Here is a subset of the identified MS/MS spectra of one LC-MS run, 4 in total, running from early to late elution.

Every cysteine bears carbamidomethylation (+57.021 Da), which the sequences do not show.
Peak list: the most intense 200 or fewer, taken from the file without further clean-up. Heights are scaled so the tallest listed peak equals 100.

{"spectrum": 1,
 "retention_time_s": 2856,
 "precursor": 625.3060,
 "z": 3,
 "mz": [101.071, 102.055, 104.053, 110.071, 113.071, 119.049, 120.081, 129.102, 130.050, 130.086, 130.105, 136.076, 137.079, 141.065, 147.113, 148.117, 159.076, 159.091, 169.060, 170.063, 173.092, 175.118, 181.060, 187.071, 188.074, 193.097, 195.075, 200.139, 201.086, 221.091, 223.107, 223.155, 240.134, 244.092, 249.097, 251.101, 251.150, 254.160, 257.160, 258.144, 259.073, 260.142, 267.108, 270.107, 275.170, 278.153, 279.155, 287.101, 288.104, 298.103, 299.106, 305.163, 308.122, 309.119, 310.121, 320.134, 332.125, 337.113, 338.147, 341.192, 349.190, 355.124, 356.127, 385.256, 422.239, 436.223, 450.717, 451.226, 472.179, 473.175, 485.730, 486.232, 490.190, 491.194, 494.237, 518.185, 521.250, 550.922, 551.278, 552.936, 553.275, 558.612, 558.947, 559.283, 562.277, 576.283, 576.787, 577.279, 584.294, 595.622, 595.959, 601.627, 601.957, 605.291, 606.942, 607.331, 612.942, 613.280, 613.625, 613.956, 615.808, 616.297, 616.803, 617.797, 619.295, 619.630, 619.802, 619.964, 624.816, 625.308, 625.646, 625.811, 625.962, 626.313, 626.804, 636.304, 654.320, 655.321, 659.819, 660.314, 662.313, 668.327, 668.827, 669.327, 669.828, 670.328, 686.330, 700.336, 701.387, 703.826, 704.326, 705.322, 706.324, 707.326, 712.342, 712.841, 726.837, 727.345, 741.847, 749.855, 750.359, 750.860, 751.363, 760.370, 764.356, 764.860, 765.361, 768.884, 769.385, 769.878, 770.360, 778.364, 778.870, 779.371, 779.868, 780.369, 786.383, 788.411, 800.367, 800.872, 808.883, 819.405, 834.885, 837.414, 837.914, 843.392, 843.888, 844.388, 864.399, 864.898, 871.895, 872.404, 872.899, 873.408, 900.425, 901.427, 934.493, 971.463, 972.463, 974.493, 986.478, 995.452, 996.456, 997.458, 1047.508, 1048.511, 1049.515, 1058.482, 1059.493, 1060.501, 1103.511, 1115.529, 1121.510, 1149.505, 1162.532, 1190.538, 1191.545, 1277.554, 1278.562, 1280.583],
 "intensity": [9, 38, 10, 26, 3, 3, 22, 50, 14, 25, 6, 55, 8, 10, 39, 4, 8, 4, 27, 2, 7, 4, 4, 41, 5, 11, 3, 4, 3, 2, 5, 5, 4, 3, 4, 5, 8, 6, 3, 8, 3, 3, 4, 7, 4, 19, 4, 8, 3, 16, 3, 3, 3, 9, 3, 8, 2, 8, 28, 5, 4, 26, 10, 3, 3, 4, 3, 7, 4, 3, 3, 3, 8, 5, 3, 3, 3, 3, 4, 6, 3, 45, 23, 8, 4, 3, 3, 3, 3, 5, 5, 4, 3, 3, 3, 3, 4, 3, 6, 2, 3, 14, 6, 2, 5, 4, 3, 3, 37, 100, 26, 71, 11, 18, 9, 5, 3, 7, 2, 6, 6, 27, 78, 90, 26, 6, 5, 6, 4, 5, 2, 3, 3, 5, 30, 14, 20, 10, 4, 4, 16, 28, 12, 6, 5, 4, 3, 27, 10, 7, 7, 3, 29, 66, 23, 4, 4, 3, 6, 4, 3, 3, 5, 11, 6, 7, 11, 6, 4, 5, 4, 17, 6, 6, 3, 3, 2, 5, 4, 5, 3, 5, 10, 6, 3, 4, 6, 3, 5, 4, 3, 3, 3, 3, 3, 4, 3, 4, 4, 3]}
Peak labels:
  147.113 y1+ +K
  275.170 y2+ +Q
  422.239 y3+ +F
  551.278 y4+ +E
  576.283 y9++
  655.321 y11++ +AS
  712.342 y12++ +N
  768.884 y13++ +L
  837.414 y14++ +H
  558.612 y14+++
  601.627 y15+++ +E
  201.086 b2+ +AE
  338.147 b3+ +H
  451.226 b4+ +L
  636.304 b6+ +NA
  662.313 b12++
  726.837 b13++ +E
  800.367 b14++ +F
  864.399 b15++ +Q
  129.102 y1-H2O+
  130.086 y1-NH3+
  257.160 y2-H2O+
  258.144 y2-NH3+
  1047.508 y8-NH3+
  703.826 y12-NH3++
  760.370 y13-NH3++
  320.134 b3-H2O+
  705.322 b7-H2O+
  173.092 a2+
  619.295 precursor-H2O+++
  625.308 precursor+++
  494.237 internal-EHLN
  101.071 immonium Q
  102.055 immonium E
  110.071 immonium H
  120.081 immonium F
  130.105 y1-H2O+ isotope
  148.117 y1+ isotope
  558.947 y14+++ isotope
  559.283 y14+++ 2nd isotope
  576.787 y9++ isotope
  601.957 y15+++ isotope
  619.630 precursor-H2O+++ isotope
  619.964 precursor-H2O+++ 2nd isotope
  625.646 precursor+++ isotope
  704.326 y12-NH3++ isotope
  712.841 y12++ isotope
  727.345 b13++ isotope
  769.385 y13++ isotope
  800.872 b14++ isotope
  837.914 y14++ isotope
  864.898 b15++ isotope
  1048.511 y8-NH3+ isotope
Candidate: AEHLNASSLREDEFQK [0.99]
Mass error: -0.2 ppm
Order not shown by the fragments: S8-D12

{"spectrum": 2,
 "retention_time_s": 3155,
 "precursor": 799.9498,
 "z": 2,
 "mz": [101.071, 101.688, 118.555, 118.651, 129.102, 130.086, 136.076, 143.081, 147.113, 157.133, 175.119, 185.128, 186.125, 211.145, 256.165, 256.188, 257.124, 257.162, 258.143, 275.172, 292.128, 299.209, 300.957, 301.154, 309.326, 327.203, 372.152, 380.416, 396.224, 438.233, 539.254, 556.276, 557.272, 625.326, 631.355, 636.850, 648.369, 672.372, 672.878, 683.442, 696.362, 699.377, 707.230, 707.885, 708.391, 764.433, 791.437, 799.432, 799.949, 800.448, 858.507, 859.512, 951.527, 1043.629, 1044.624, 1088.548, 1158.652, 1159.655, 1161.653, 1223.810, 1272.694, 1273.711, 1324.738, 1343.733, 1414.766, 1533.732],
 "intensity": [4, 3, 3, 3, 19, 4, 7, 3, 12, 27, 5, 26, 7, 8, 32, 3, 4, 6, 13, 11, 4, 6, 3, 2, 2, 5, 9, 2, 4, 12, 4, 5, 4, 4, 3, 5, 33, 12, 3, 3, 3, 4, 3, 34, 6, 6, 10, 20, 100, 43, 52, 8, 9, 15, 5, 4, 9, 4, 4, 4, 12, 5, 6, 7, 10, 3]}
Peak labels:
  147.113 y1+ +K
  275.172 y2+ +Q
  438.233 y3+ +Y
  648.369 y5+ +PL
  858.507 y7+ +PL
  1043.629 y9+ +GK
  1158.652 y10+ +D
  1272.694 y11+ +N
  636.850 y11++
  1343.733 y12+ +A
  672.372 y12++
  1414.766 y13+ +A
  707.885 y13++
  764.433 y14++ +I
  185.128 b2+ +AI
  256.165 b3+ +A
  327.203 b4+ +A
  556.276 b6+ +ND
  951.527 b10+
  1161.653 b12+ +PL
  1324.738 b13+ +Y
  129.102 y1-H2O+
  130.086 y1-NH3+
  257.162 y2-H2O+
  258.143 y2-NH3+
  631.355 y5-NH3+
  699.377 y13-NH3++
  539.254 b6-NH3+
  157.133 a2+
  299.209 a4+
  791.437 precursor-NH3++
  799.949 precursor++
  143.081 internal-AA
  186.125 internal-GK
  211.145 internal-PL
  257.124 internal-AAN
  292.128 internal-YQ
  372.152 internal-AAND
  101.071 immonium Q
  136.076 immonium Y
  672.878 y12++ isotope
  708.391 y13++ isotope
  800.448 precursor++ isotope
  859.512 y7+ isotope
  1044.624 y9+ isotope
  1159.655 y10+ isotope
Candidate: AIAANDGKPLPLYQK [0.99]
Mass error: +1.4 ppm
Order not shown by the fragments: G7-K8, P9-L10, P11-L12

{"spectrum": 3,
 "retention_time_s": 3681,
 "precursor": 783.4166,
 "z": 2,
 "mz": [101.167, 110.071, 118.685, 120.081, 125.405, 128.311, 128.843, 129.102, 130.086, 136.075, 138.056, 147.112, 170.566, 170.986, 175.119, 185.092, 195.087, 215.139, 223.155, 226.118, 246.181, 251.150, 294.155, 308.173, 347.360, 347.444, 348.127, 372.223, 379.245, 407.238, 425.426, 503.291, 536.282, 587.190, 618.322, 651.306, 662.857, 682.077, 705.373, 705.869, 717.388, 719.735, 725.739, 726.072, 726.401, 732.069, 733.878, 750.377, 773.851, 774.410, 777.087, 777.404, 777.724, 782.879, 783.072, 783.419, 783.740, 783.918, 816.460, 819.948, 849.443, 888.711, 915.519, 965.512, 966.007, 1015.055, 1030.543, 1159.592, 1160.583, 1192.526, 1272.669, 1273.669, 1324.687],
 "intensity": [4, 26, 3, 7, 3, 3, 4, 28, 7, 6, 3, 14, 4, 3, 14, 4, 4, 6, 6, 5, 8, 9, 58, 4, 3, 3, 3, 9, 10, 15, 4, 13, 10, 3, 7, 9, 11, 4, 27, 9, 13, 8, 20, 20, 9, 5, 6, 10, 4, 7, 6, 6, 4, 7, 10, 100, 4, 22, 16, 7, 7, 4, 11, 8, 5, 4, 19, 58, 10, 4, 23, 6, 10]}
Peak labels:
  175.119 y1+ +R
  503.291 y4+ +QTV
  618.322 y5+ +D
  717.388 y6+ +V
  816.460 y7+ +V
  915.519 y8+ +V
  1030.543 y9+ +D
  1159.592 y10+ +E
  1272.669 y11+ +I
  705.373 y12++ +H
  733.878 y13++ +G
  294.155 b3+ +VGH
  407.238 b4+ +I
  536.282 b5+ +E
  651.306 b6+ +D
  750.377 b7+ +V
  849.443 b8+ +V
  129.102 a2+
  379.245 a4+
  774.410 precursor-H2O++
  783.419 precursor++
  195.087 internal-GH
  223.155 internal-HI-CO
  251.150 internal-HI
  308.173 internal-GHI
  110.071 immonium H
  705.869 y12++ isotope
  783.918 precursor++ isotope
  1273.669 y11+ isotope
Candidate: VGHIEDVVVDQTVR [0.99]
Mass error: -1.5 ppm
Order not shown by the fragments: Q11-V13

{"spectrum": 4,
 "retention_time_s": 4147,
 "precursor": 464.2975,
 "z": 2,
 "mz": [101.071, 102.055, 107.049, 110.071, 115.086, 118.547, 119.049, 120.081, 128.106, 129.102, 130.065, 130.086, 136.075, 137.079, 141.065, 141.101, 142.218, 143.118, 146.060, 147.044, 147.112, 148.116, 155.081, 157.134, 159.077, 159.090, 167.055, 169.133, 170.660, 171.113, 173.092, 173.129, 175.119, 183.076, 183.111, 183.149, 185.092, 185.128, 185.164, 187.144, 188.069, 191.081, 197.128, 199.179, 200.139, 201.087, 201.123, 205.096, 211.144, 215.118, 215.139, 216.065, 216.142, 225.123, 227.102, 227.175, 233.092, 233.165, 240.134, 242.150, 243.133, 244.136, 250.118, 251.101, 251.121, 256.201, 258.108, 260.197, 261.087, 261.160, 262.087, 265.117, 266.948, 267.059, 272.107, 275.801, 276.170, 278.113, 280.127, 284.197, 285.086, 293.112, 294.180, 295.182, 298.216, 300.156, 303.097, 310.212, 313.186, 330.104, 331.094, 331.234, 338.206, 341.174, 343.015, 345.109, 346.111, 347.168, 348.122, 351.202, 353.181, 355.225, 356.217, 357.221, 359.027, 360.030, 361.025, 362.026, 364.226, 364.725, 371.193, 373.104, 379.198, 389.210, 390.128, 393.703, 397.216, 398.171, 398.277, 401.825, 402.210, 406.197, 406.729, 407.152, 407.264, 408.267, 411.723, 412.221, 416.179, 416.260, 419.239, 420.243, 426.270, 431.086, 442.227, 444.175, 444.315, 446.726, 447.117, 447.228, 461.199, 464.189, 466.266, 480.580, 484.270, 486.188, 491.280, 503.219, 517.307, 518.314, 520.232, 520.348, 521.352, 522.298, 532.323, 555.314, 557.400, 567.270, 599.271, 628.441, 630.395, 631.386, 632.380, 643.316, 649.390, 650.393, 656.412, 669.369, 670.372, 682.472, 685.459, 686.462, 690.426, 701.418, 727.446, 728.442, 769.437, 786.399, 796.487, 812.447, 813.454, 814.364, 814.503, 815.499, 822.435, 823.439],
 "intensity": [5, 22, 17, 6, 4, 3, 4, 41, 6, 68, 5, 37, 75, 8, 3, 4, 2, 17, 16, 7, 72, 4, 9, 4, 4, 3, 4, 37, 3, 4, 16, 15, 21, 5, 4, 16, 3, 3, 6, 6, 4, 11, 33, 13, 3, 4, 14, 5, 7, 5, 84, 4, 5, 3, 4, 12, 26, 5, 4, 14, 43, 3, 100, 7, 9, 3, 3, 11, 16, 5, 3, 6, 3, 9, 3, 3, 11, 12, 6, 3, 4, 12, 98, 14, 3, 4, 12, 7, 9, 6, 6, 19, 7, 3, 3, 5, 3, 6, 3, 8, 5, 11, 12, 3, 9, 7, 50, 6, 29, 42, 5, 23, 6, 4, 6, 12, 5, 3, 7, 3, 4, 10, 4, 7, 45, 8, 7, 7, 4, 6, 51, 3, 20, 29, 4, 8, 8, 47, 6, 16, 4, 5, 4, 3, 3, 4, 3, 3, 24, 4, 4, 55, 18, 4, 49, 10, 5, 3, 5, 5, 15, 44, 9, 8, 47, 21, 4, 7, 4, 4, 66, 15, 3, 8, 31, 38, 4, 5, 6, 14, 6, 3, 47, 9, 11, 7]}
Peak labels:
  147.112 y1+ +K
  260.197 y2+ +I
  331.234 y3+ +A
  444.315 y4+ +L
  557.400 y5+ +L
  628.441 y6+ +A
  685.459 y7+ +G
  814.503 y8+ +E
  243.133 b2+ +IE
  300.156 b3+ +G
  371.193 b4+ +A
  129.102 y1-H2O+
  130.086 y1-NH3+
  796.487 y8-H2O+
  225.123 b2-H2O+
  353.181 b4-H2O+
  466.266 b5-H2O+
  215.139 a2+
  102.055 immonium E
  148.116 y1+ isotope
  216.142 a2+ isotope
  244.136 b2+ isotope
  686.462 y7+ isotope
Candidate: IEGALLAIK [0.99]
Mass error: +0.4 ppm
Order not shown by the fragments: none

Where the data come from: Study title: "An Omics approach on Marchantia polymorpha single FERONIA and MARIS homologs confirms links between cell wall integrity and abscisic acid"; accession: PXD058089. In terms of species, the sample is from Marchantia polymorpha. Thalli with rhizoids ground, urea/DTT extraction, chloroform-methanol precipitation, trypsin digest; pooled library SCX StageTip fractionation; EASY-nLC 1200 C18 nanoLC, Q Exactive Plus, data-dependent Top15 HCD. Experimental condition: run type: fraction series; material: thallus with rhizoids; pooled conditions: Tak-1, Tak-2, Mpfer-1, Mpmri-1; extract: strong cation exchange fractionation; fraction: SCX fraction 8. The digest was prepared with trypsin. MS instrument: Q Exactive Plus | fragmentation: HCD.